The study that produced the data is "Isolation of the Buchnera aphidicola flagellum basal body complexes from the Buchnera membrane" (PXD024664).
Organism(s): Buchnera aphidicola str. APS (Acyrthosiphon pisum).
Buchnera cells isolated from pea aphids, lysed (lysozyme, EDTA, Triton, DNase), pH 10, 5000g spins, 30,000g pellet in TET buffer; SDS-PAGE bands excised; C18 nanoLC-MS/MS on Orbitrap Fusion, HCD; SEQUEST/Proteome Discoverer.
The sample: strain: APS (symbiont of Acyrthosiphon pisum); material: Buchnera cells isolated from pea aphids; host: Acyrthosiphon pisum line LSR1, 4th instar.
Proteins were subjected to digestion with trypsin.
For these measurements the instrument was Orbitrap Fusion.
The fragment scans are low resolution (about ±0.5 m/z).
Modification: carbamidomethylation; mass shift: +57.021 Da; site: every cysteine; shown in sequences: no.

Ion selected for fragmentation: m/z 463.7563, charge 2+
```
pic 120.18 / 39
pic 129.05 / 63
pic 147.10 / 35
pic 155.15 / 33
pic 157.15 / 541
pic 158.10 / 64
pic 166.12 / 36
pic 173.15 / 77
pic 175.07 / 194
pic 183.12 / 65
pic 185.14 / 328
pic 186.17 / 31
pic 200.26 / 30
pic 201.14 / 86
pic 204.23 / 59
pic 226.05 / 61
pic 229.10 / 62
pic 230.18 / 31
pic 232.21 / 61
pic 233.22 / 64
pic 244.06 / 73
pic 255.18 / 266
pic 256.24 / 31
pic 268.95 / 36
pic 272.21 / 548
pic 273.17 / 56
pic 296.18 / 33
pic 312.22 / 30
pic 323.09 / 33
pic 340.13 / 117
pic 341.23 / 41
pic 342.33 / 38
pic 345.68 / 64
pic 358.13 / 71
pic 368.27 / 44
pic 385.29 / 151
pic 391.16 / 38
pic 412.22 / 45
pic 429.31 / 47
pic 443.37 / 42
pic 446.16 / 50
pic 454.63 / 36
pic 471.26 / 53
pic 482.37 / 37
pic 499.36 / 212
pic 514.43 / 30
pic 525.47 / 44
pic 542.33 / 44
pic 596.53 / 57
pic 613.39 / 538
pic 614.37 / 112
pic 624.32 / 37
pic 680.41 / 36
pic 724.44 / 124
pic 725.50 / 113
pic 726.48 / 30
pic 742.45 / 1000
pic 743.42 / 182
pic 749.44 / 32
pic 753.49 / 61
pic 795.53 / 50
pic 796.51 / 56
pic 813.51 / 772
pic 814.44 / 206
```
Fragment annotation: 157.15: a2 or y1-H2O; 175.07: y1; 185.14: b2; 255.18: y2-NH3; 272.21: y2; 296.18: b3-H2O; 368.27: y3-NH3; 385.29: y3; 482.37: y4-NH3; 499.36: y4; 542.33: b5; 613.39: y5; 614.37: y5 iso1; 724.44: y6-H2O or a7; 742.45: y6; 743.42: y6 iso1; 795.53: y7-H2O; 796.51: y7-NH3; 813.51: y7; 814.44: y7 iso1
Best match: LAENNLPR
How sure: 0.99
Calculated monoisotopic mass: 925.4981 Da | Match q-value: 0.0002 | Protein: Flagellar M-ring protein (fliF, P57175) | Position in protein: 103-110